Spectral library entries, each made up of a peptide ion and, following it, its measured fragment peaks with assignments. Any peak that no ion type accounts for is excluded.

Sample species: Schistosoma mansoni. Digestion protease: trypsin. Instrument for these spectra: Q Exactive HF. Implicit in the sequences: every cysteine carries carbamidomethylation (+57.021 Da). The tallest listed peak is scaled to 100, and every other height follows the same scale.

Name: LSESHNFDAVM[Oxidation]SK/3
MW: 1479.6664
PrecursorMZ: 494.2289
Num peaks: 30
102.055 9 imm E
110.071 86 imm H
120.081 20 imm F
129.102 67 y1-H2O
130.086 26 y1-NH3
147.113 40 y1
173.128 59 a2
201.123 30 b2
216.134 19 y2-H2O
234.144 62 y2
317.181 53 y3-CH4SO
336.130 15 int ESH-H2O
339.141 12 int SHN
354.140 9 int ESH
381.179 59 y3
416.250 14 y4-CH4SO
441.171 21 int SESH
480.248 16 y4
487.286 30 y5-CH4SO
514.205 11 int HNFD
551.285 37 y5
602.312 37 y6-CH4SO
666.312 36 y6
749.380 57 y7-CH4SO
813.380 52 y7
863.423 100 y8-CH4SO
927.423 80 y8
1000.484 18 y9-CH4SO
1303.593 22 y12-CH4SO
1367.595 34 y12
Match confidence: 0.99